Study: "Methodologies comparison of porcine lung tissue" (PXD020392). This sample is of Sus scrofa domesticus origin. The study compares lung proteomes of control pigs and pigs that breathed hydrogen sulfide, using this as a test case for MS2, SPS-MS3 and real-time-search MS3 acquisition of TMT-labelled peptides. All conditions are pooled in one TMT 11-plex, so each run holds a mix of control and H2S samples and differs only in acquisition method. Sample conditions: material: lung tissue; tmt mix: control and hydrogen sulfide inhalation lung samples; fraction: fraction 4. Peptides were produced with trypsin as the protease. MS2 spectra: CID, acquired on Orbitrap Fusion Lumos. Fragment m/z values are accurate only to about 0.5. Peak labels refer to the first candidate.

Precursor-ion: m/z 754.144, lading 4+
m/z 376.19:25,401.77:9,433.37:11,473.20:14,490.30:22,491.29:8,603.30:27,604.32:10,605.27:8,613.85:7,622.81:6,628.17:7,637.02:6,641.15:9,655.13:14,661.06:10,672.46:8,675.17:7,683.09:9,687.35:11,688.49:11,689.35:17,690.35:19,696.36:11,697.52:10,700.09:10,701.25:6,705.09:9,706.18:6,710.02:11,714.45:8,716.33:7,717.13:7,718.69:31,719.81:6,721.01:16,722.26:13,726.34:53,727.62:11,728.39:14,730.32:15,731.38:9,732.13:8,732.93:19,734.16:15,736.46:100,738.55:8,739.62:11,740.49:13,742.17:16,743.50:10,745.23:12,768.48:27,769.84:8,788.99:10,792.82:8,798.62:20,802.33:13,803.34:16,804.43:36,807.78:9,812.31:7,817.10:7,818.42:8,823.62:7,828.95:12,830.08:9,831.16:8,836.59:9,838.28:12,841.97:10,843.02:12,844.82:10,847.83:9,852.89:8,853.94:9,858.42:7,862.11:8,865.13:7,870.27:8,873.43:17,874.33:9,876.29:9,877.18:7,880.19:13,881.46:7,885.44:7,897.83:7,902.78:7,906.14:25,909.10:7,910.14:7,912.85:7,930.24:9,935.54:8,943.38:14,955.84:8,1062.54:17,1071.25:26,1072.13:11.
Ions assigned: 376.19 y1; 490.30 y2 or b2; 603.30 y3; 604.32 y3 M+1; 689.35 b4; 716.33 y4; 718.69 b11++; 768.48 b12++; 853.94 y13++; 873.43 b6; 874.33 b6 M+1; 1071.25 y17++
Call: [TMT6plex]-LFAQLAGDDM[Oxidation]EVSATELM[Oxidation]NILNK[TMT6plex] (high, 99%)
Formula: C125[13C]8H219N29[15N]2O43S2 | Theoretical neutral mass: 3012.5554 Da | Backbone bonds with an ion: 8 of 22 | Neutral mass: 3012.547 Da | Order not fixed by the main ion series: L1-Q4, L5-A6, G7-M10, S13-N19, L21-N22